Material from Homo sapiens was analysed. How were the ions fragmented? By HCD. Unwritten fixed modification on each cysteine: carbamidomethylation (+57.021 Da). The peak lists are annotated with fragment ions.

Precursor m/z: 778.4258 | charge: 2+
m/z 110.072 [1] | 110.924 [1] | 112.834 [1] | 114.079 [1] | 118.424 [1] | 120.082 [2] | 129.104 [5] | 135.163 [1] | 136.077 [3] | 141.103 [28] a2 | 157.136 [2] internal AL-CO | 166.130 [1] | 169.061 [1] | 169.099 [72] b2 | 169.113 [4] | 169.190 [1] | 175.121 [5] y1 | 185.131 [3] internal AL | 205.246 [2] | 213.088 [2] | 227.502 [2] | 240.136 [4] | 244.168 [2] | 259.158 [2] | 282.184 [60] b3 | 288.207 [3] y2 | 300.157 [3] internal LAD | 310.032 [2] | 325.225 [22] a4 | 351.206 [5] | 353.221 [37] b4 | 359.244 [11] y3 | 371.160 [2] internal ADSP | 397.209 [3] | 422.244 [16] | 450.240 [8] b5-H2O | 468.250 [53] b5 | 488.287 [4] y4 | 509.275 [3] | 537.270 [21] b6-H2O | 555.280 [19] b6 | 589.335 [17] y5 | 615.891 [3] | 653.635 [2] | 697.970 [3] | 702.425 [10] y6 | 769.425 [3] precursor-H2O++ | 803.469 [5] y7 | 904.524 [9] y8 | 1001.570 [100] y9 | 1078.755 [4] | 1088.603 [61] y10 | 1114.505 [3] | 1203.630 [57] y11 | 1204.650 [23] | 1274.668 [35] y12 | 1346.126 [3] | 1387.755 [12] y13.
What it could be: {"PALADSPTTLTEALR": "99%"}
Error: +7.5 ppm
Matched intensity: 86%
Cleavages seen: 13 of 14
Observed mass: 1554.837 Da
Order not shown by the fragments: P1-A2